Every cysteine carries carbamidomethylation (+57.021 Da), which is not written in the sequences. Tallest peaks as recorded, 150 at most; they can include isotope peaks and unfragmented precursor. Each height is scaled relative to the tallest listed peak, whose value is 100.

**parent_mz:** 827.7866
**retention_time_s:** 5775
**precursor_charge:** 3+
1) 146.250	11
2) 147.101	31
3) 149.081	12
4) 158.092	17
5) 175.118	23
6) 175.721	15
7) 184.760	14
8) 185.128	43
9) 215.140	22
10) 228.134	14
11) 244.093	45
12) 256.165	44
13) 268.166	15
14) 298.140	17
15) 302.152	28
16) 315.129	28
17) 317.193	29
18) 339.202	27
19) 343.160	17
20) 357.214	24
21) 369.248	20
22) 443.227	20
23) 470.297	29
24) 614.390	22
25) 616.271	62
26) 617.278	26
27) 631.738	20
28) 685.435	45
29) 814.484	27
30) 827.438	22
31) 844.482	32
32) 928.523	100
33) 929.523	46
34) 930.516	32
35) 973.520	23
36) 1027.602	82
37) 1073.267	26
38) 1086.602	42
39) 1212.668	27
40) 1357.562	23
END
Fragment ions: 175.118 y1+, 317.193 y3+, 685.435 y7+, 814.484 y8+, 928.523 y9+, 1212.668 y12+, 185.128 b2+, 256.165 b3+, 369.248 b4+, 470.297 b5+, 158.092 y1-NH3+, 215.140 int. LT, 244.093 int. NE, 302.152 int. PGF, 315.129 int. NEA, 343.160 int. VNE, 357.214 int. AALT, 929.523 y9+ M+1
What it could be:
1. LAALTPGFAGADIANAVNEAALIAAR, 0.90
Modified residues: none
Elemental formula: C110H181N31O34
Cleavages seen: 10 of 25
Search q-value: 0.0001
Source protein: Mitochondrial respiratory chain complexes assembly protein YTA12 (MMYC01_200673, A0A175WE04)
Species: Madurella mycetomatis
Order taken from the database: L1-A2, P6-A14, N15-V17, A20-I23

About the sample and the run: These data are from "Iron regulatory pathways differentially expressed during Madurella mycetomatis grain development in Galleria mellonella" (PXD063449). Taxon: Madurella mycetomatis. Sample details: strain: MM55; material: mycelia; treatment: iron limitation; time: 7 days; medium: iron-deplete yeast nitrogen base with glucose and glutamine, pH 6.5; extract: SDS lysate, FASP tryptic digest. Digestion protease: trypsin. MS2 spectra: HCD, acquired on Q Exactive.